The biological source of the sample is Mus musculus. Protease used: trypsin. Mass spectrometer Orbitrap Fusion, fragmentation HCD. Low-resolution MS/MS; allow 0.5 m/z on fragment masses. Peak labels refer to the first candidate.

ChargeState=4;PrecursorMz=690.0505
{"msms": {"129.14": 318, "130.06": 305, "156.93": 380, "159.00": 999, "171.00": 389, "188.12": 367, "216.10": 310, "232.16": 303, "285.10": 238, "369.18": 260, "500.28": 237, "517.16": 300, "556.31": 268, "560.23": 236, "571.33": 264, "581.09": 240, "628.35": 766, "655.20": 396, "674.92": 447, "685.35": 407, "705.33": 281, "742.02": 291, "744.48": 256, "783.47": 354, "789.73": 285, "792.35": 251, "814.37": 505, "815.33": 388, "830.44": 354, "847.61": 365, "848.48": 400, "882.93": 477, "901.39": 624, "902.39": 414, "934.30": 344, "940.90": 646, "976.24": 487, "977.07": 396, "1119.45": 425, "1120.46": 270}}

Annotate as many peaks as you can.
232.16 y2 +GR
369.18 y3 +H
500.28 y4 +M
571.33 y5 +A
628.35 y6 +G
814.37 y7 +W
901.39 y8 +S
1119.45 y10 +SM
674.92 y13++ +GTA
216.10 b2 +QS
705.33 b12++
188.12 a2
285.10 a3
560.23 y10++ or y16+++
159.00 immonium W
902.39 y8 isotope
1120.46 y10 isotope

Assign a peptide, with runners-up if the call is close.
#1 QSPWSNHQNSGWGTASMSWGAMHGR (0.99)